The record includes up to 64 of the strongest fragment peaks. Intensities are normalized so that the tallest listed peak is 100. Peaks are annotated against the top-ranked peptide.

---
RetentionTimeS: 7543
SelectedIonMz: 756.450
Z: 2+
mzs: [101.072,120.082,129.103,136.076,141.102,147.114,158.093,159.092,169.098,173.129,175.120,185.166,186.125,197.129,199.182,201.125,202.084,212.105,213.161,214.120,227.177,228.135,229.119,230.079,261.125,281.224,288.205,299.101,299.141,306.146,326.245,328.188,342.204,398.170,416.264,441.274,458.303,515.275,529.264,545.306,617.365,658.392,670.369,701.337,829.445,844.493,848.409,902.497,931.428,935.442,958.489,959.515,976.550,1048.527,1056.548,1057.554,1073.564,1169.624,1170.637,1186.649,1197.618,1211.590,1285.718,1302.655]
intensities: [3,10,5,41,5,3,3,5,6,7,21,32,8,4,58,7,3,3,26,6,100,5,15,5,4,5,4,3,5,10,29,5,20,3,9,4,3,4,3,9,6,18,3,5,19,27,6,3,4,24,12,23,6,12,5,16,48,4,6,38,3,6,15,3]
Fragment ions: 175.120 [y1], 288.205 [y2], 416.264 [y3], 545.306 [y4], 658.392 [y5], 844.493 [y7], 959.515 [y8], 1073.564 [y9], 1186.649 [y10], 1285.718 [y11], 227.177 [b2], 326.245 [b3], 158.093 [y1-NH3], 1169.624 [y10-NH3], 199.182 [a2], 185.166 [int. LV-CO], 202.084 [int. ND-CO], 213.161 [int. LV], 228.135 [int. IN], 230.079 [int. ND], 101.072 [Q immonium]
Peptide: LLVINDSVLEQIR
Confidence: confident, 99%
Close rivals: n/a
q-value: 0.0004; Measured neutral mass: 1510.885 Da; Order not shown by the fragments: S7-V8
Looks chimeric with: IDLLVEPDVLTER, 2+, precursor 756.42. Ions: 229.119 [b2], 342.204 [b3], 617.365 [y5], 829.445 [y7], 958.489 [y8], 1057.554 [y9], 1170.637 [y10]

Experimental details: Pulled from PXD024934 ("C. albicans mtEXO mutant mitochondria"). Taxonomy: Candida albicans. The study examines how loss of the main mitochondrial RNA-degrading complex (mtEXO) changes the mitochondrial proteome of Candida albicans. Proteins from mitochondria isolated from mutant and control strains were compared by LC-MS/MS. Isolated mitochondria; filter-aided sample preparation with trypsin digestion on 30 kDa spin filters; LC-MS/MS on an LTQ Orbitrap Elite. The sample: material: isolated mitochondria; extract: FASP trypsin digest. Digested with trypsin. Fragment spectra were generated by HCD and measured on LTQ Orbitrap Elite.